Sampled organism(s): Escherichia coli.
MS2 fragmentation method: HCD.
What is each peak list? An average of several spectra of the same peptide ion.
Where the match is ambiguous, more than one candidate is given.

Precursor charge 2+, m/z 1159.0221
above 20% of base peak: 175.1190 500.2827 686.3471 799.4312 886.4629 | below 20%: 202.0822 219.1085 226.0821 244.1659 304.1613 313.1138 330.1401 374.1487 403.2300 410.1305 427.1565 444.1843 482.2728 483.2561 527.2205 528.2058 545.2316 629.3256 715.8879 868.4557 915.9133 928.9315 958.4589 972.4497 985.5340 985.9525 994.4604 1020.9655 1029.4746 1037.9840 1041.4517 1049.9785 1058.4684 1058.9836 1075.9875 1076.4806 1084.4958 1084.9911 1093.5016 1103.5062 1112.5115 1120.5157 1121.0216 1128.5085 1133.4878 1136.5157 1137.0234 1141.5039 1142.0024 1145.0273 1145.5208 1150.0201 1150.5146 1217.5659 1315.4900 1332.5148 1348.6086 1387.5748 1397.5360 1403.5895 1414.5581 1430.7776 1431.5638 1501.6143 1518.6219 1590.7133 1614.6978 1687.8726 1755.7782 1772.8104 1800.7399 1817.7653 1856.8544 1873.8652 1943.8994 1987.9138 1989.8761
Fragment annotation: 175.1190 is y1 +R; 304.1613 is y2 +E; 403.2300 is y3 +V; 500.2827 is y4 +P; 629.3256 is y5 +E; 686.3471 is y6 +G; 799.4312 is y7 +L; 886.4629 is y8 +S; 985.5340 is y9 +V; 1772.8104 is y16; 1873.8652 is y17 +T; 1987.9138 is y18 +N; 994.4604 is y18 2+; 202.0822 is b2 +SN; 330.1401 is b3 +Q; 444.1843 is b4 +N; 545.2316 is b5 +T; 1332.5148 is b12; 1518.6219 is b14 +VS; 1817.7653 is b17 +LGE; 482.2728 is y4-H2O; 483.2561 is y4-NH3; 868.4557 is y8-H2O; 1755.7782 is y16-NH3; 1049.9785 is y19-NH3 2+; 313.1138 is b3-NH3; 427.1565 is b4-NH3; 527.2205 is b5-H2O; 528.2058 is b5-NH3; 1315.4900 is b12-NH3; 1414.5581 is b13-NH3; 1800.7399 is b17-NH3; 1150.0201 is precursor-H2O 2+; 1150.5146 is precursor-NH3 2+
Rank 1: SNQNTCINQM(+15.99)PC(-18.01)VSLGEPVER
Confidence: near certain, 99%
PTMs: oxidation on M10 and dehydration on C12; Chemical formula: C93H153N29O34S3; Calculated mass: 2316.0297 Da; Protein: DNA-directed RNA polymerase subunit beta (rpoB, P0A8V2); Organism: Escherichia coli